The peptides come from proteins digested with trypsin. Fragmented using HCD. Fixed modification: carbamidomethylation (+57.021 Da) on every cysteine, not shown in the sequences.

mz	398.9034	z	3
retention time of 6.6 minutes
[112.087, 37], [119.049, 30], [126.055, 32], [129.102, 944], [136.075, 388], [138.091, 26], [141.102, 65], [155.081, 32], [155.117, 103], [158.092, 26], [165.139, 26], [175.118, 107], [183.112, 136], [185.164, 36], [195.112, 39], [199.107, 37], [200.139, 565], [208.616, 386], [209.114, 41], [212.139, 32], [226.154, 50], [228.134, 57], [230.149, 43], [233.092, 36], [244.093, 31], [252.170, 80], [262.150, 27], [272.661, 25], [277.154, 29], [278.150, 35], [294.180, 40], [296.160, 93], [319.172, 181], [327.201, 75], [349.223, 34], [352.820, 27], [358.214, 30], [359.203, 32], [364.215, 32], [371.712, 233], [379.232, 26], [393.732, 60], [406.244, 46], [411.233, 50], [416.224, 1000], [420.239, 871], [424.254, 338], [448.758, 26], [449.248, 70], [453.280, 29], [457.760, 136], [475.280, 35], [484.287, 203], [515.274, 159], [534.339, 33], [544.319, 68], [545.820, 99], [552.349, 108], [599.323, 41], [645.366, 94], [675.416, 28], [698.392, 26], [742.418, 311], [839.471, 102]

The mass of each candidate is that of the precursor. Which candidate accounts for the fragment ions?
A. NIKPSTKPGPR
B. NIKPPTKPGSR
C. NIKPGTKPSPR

(B)
How many b and y ions does each candidate match? 8 for A, 15 for B and 9 for C.

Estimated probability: 99%
Ions assigned: {"y1": 175.12, "y2": 262.15, "y3": 319.17, "y4": 416.22, "y4++": 208.62, "y5": 544.32, "y5++": 272.66, "y6": 645.37, "y7": 742.42, "y7++": 371.71, "y8": 839.47, "y8++": 420.24, "y9++": 484.29, "b2": 228.13, "b4": 453.28, "y1-NH3": 158.09, "y8-H2O++": 411.23, "y9-H2O++": 475.28, "a2": 200.14, "internal PG": 155.08, "internal PP": 195.11, "internal PT": 199.11, "internal TK-H2O": 212.14, "internal KP": 226.15, "internal TK": 230.15, "internal PPT-H2O": 278.15, "internal PPT": 296.16, "internal PTK": 327.20, "internal KPPT": 424.25, "R-NH3 immonium": 112.09}